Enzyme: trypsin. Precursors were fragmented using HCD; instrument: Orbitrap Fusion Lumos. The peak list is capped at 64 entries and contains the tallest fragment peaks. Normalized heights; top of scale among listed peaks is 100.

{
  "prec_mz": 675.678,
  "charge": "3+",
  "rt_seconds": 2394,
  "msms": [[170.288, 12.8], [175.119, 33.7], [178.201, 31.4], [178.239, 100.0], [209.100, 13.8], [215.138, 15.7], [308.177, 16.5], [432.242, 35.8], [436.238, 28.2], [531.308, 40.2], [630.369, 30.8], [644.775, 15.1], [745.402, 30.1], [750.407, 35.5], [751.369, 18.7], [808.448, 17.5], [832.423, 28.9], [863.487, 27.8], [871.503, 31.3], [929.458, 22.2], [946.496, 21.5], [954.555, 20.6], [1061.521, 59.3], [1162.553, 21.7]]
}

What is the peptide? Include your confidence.
AHVQLSNLTDNSDVVWAR (near certain)

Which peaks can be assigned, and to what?
y9	1061.521
y4	531.308
y3	432.242
b7	750.407
y1	175.119
y5	630.369
y6	745.402
y7	832.423
b4	436.238
b8	863.487
y8-NH3	929.458
y10	1162.553
b9-H2O	946.496
b3	308.177
internal LT	215.138
b2	209.100

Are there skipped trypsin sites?
There are none.